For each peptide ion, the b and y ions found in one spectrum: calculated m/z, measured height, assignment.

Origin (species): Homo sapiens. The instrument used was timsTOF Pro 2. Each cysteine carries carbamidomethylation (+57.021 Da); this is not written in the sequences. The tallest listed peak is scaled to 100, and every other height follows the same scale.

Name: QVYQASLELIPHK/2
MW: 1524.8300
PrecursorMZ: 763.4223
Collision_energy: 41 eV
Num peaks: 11
381.224 100 y3
590.293 63 b5
607.393 74 y5
677.325 65 b6
736.435 29 y6
849.519 39 y7
936.551 68 y8
1007.588 43 y9
1135.647 69 y10
1145.620 37 b10
1298.710 32 y11

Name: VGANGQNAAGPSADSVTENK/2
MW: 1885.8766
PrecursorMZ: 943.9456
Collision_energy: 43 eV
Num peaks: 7
342.177 97 b4
677.346 100 y6
792.373 42 y7
1047.495 48 y10
1297.577 60 b15
1360.634 42 y14
1488.693 49 y15

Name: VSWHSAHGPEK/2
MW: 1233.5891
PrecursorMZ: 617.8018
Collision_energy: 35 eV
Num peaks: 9
430.230 80 y4
510.246 88 b4
567.289 96 y5
597.278 100 b5
638.326 49 y6
668.315 97 b6
725.358 87 y7
862.395 82 b8
862.417 43 y8

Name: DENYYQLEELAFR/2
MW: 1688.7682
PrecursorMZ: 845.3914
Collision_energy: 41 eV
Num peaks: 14
245.077 84 b2
322.187 86 y2
359.120 61 b3
393.224 62 y3
506.309 74 y4
522.183 95 b4
635.351 38 y5
764.394 64 y6
813.305 40 b6
877.478 100 y7
1005.536 38 y8
1168.600 84 y9
1184.474 31 b9
1331.663 53 y10

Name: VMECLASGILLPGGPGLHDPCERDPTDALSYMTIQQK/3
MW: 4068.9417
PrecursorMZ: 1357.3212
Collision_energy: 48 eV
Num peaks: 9
520.189 72 b4
617.362 96 y5
704.311 100 b6
848.364 94 b8
1074.532 71 b10
1077.004 100 y18++
1134.517 92 y19++
1611.800 76 y29++
1640.310 78 y30++

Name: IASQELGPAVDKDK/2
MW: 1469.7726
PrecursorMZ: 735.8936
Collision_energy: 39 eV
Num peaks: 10
390.235 100 y3
505.262 61 y4
529.262 84 b5
675.367 35 y6
772.420 65 y7
829.441 40 y8
942.525 48 y9
1071.568 94 y10
1286.659 38 y12
1357.696 42 y13

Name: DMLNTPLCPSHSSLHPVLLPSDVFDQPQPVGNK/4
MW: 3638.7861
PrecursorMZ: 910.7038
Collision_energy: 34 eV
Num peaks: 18
318.177 86 y3
360.159 57 b3
370.208 48 y7++
417.246 45 y4
434.238 66 y8++
514.298 54 y5
565.285 41 y10++
575.249 39 b5
739.410 100 y7
867.468 40 y8
982.495 39 y9
1057.032 43 b19++
1129.564 19 y10
1206.588 9 b22++
1256.122 97 b23++
1256.153 25 y23++
1329.656 44 b24++
1451.199 50 b26++

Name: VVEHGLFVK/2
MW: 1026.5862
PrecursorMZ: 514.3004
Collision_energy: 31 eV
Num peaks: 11
328.187 100 b3
393.250 75 y3
465.246 56 b4
522.267 46 b5
563.355 33 y5
635.351 56 b6
700.414 53 y6
782.420 83 b7
829.457 38 y7
881.488 37 b8
928.525 42 y8

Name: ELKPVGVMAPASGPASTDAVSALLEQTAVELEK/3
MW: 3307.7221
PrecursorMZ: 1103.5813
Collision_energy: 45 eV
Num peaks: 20
389.239 44 y3
518.282 43 y4
617.350 48 y5
688.388 22 y6
723.440 100 b7
789.435 57 y7
854.480 32 b8
854.932 83 b18++
917.494 28 y8
939.985 31 b20++
983.501 81 b21++
1046.536 49 y9
1075.562 41 b23++
1108.568 18 y22++
1132.104 41 b24++
1159.620 33 y10
1272.705 93 y11
1343.742 21 y12
1430.774 37 y13
1492.783 35 b16

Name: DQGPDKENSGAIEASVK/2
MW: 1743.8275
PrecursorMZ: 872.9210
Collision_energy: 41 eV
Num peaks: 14
246.181 55 y2
301.114 93 b3
333.213 63 y3
513.194 82 b5
533.293 100 y5
641.289 39 b6
646.377 49 y6
770.332 59 b7
861.468 52 y9
971.406 63 b9
975.511 36 y10
1099.465 28 b11
1104.553 33 y11
1212.549 36 b12

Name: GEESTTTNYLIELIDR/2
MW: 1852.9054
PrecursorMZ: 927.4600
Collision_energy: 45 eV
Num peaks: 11
516.314 47 y4
645.357 45 y5
758.441 94 y6
820.332 100 b8
871.525 64 y7
983.395 56 b9
1034.588 59 y8
1148.631 89 y9
1249.679 29 y10
1350.726 75 y11
1451.774 30 y12

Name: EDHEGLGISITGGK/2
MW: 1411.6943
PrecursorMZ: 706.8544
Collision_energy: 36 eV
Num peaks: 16
261.156 97 y3
362.203 98 y4
382.136 80 b3
475.287 65 y5
562.320 59 y6
568.200 83 b5
681.284 98 b6
732.425 68 y8
738.305 82 b7
845.509 61 y9
851.389 37 b8
902.531 100 y10
938.421 60 b9
1031.573 50 y11
1051.505 94 b10
1209.575 46 b12